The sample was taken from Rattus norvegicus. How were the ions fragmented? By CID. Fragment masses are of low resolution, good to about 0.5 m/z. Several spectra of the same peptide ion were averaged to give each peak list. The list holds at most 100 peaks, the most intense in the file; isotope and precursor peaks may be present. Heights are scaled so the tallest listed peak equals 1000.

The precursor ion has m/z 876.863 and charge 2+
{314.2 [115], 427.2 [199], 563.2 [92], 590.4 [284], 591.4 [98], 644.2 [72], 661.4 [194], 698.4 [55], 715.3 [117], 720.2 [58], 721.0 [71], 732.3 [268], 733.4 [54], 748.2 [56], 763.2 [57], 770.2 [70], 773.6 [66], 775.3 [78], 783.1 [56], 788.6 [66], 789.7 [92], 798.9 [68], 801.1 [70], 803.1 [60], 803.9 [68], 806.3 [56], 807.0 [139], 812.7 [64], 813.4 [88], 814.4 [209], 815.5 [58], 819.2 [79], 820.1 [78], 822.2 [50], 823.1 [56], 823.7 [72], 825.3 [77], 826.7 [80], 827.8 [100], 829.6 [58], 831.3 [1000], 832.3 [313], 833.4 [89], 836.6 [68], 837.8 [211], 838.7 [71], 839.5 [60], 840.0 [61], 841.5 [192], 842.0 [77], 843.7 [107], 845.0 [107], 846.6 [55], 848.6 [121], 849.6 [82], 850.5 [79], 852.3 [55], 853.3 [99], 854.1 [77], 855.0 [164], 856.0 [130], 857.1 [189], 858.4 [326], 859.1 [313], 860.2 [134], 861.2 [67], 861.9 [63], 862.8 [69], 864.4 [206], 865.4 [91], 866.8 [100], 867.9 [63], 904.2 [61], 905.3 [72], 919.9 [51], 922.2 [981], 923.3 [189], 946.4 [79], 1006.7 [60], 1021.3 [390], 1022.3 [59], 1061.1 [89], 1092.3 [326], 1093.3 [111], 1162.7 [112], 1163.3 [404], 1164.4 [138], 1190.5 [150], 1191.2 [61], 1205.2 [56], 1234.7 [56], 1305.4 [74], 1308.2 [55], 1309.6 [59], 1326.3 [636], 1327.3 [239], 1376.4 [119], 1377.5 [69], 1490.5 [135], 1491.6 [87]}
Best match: NQAIYAAVDDEDANDE
Chance of being right: 99%
PTMs: none
Chemical formula: C71H105N19O33
Backbone bonds with an ion: 11 of 15
Fragment matches:
b3 314.2
b4 427.2
y5 563.2
b5 590.4
b5 M+1 591.4
b6-NH3 644.2
b6 661.4
b7-NH3 715.3
b7 732.3
b7 M+1 733.4
y7 807.0
b8-H2O 813.4
b8-NH3 814.4
b8-NH3 M+1 815.5
b8 831.3
b8 M+1 832.3
y8-H2O 904.2
y8 922.2
y8 M+1 923.3
b9 946.4
y9 1021.3
y9 M+1 1022.3
y10 1092.3
y10 M+1 1093.3
y11 1163.3
y11 M+1 1164.4
b11 1190.5
b12 1305.4
y12 1326.3
y12 M+1 1327.3
b13 1376.4
b13 M+1 1377.5
b14 1490.5
b14 M+1 1491.6